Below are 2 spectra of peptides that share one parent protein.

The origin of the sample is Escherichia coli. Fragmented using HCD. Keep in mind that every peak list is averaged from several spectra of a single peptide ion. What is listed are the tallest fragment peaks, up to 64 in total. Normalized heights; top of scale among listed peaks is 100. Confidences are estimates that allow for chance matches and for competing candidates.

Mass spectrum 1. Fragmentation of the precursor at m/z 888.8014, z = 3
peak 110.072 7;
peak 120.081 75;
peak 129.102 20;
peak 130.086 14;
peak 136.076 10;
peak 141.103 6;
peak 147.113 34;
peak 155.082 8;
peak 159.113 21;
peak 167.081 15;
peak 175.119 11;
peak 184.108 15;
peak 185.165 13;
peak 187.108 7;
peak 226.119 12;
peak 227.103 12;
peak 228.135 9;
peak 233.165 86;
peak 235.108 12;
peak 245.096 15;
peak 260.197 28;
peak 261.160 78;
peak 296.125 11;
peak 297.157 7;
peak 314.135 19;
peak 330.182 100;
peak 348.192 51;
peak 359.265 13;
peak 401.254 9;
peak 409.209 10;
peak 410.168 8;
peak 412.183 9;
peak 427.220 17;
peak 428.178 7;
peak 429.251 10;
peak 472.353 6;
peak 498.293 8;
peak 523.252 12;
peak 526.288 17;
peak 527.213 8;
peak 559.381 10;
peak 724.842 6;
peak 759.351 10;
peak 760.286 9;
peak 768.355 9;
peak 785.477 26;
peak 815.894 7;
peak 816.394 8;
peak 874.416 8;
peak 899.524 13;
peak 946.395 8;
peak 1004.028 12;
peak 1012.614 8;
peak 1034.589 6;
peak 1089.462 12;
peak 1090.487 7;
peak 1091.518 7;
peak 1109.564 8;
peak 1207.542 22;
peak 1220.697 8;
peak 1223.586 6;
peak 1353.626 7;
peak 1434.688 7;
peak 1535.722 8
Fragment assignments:
m/z 330.182: b3-H2O
m/z 233.165: a2
m/z 261.160: b2
m/z 120.081: F immonium
m/z 348.192: b3
m/z 147.113: y1
m/z 260.197: y2
m/z 785.477: y7
m/z 159.113: internal SV-CO
m/z 129.102: y1-H2O
m/z 314.135: internal PES
m/z 427.220: internal PESL
m/z 526.288: internal PESLV
m/z 130.086: y1-NH3
m/z 899.524: y8
m/z 359.265: y3
m/z 1004.028: y19++
m/z 226.119: internal PGA
m/z 227.103: internal PE
m/z 235.108: internal FS
m/z 296.125: internal PES-H2O
m/z 429.251: b4-H2O
m/z 559.381: y5
m/z 228.135: internal IN
m/z 1012.614: y9
m/z 1535.722: b15-H2O
m/z 1109.564: y21++
m/z 498.293: y9-NH3++
m/z 155.082: internal PG
m/z 1353.626: b13
m/z 187.108: internal SV
m/z 297.157: internal PGAA
m/z 428.178: internal NPES
m/z 1091.518: b11
m/z 472.353: y4
Top hit: LFSVPNPGAADDFLSVINPESLVIK with a sodium ion in place of a proton (+21.982 Da); the site is not settled [99%]

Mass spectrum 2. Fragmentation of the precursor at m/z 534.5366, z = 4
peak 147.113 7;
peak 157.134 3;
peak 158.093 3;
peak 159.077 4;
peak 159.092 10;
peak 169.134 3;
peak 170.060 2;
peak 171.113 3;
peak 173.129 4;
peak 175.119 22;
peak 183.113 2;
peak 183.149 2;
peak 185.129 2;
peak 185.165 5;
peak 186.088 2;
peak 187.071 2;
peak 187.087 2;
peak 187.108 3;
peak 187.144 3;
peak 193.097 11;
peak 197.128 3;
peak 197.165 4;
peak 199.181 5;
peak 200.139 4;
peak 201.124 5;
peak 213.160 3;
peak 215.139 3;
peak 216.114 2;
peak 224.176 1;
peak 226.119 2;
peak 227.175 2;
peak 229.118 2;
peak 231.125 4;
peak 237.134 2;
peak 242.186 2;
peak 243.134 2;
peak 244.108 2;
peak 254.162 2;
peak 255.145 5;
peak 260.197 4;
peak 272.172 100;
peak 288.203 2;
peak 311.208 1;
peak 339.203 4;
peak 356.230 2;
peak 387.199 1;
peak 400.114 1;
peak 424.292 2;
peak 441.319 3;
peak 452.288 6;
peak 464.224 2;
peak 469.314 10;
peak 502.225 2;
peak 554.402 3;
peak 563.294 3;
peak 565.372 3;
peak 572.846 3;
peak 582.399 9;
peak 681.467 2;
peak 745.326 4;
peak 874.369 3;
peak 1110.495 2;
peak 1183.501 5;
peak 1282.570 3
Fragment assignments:
m/z 272.172: y2
m/z 175.119: y1
m/z 469.314: b4
m/z 159.092: W immonium
m/z 582.399: b5
m/z 452.288: b4-NH3
m/z 185.165: internal LV-CO
m/z 201.124: internal VT
m/z 199.181: internal LL-CO
m/z 255.145: y2-NH3
m/z 173.129: internal VT-CO
m/z 745.326: y6
m/z 159.077: internal EG-CO
m/z 339.203: b3-NH3
m/z 572.846: b10-H2O++
m/z 565.372: b5-NH3
m/z 213.160: internal LV
m/z 554.402: a5
m/z 874.369: y7
m/z 158.093: y1-NH3
m/z 441.319: a4
m/z 254.162: y2-H2O
m/z 681.467: b6
m/z 187.071: internal EG
m/z 356.230: b3
m/z 502.225: y4
m/z 183.113: internal VT-H2O
m/z 227.175: internal LL
m/z 244.108: internal GW
m/z 229.118: internal VE
m/z 242.186: b2
m/z 1110.495: y9
m/z 237.134: internal HV
m/z 216.114: internal GW-CO
m/z 387.199: y3
m/z 224.176: b2-H2O
Top hit: KLNLLVTDKHVEGWDDPR [99%]

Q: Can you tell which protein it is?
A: Glutamine--tRNA ligase (glnS, P00962).

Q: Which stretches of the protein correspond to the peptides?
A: KLNLLVTDKHVEGWDDPR (273-290), LFSVPNPGAADDFLSVINPESLVIK (476-500).

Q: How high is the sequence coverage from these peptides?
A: Covered residues: 43/554 (8%).